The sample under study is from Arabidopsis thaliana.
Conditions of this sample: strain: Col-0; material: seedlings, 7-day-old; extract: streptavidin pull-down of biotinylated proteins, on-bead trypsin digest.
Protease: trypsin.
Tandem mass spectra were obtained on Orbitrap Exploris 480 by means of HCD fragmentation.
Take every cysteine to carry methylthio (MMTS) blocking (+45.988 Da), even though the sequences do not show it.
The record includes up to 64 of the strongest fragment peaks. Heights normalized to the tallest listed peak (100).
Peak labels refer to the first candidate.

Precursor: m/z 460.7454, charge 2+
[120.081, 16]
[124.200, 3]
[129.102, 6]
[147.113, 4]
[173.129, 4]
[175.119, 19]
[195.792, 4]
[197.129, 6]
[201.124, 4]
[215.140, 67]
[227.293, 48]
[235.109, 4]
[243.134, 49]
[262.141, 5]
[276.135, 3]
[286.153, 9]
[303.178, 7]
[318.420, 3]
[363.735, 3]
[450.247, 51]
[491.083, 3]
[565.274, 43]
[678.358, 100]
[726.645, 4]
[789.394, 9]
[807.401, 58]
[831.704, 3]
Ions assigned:
* 120.081 = immonium F
* 175.119 = y1
* 215.140 = a2
* 243.134 = b2
* 276.135 = int(FQ)
* 286.153 = y2-NH3
* 303.178 = y2
* 450.247 = y3
* 565.274 = y4
* 678.358 = y5
* 789.394 = y6-H2O
* 807.401 = y6
Proposed peptide: IELDFQR (50%) / IEIDFQR (50%)